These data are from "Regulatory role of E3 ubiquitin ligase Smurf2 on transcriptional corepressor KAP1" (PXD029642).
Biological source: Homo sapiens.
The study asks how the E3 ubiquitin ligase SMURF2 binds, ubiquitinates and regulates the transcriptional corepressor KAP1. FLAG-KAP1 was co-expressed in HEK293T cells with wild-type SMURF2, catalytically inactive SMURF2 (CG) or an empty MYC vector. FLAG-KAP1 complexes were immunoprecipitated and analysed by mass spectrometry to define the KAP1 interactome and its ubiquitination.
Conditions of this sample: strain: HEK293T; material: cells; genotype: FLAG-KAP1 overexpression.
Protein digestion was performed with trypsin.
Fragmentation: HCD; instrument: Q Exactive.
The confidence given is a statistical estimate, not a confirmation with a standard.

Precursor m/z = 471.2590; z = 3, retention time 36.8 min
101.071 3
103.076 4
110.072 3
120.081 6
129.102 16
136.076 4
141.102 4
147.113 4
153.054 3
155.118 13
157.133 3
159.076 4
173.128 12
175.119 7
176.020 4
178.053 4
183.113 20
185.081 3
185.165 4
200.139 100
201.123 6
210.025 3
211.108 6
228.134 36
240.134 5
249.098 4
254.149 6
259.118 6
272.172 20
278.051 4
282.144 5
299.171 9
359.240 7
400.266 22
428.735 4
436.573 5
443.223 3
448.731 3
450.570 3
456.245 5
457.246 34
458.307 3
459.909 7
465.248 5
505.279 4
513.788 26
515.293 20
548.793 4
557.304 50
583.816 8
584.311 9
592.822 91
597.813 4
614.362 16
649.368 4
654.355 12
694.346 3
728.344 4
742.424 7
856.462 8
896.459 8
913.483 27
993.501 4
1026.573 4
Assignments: 101.071 [imm. Q], 159.076 [int AS], 173.128 [int SL-CO], 175.119 [y1], 183.113 [int SL-H2O], 200.139 [a2], 201.123 [int SL], 211.108 [b2-NH3], 228.134 [b2], 272.172 [y2], 282.144 [b3-NH3], 299.171 [b3], 400.266 [y3], 428.735 [y7 2+], 448.731 [y8-NH3 2+], 457.246 [y8 2+], 505.279 [y9-NH3 2+], 513.788 [y9 2+], 515.293 [y4], 548.793 [y10-NH3 2+], 557.304 [y10 2+], 583.816 [y11-H2O 2+], 584.311 [y11-NH3 2+], 592.822 [y11 2+], 614.362 [y5], 649.368 [y12 2+], 742.424 [y6], 856.462 [y7], 896.459 [y8-NH3], 913.483 [y8], 1026.573 [y9]
Possible sequences:
#1 NLASLGNQVDKPR [confident, 99%]
Mods: none; Elemental formula: C59H102N20O20; Calculated monoisotopic mass: 1410.7579 Da; Explained intensity: 77%; Cleavages seen: 12 of 12; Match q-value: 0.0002; Protein match: Zinc finger protein 557 (ZNF557, Q8N988); Protein's organism: Homo sapiens; Neutral mass: 1410.755 Da; Stretches of unproven order: none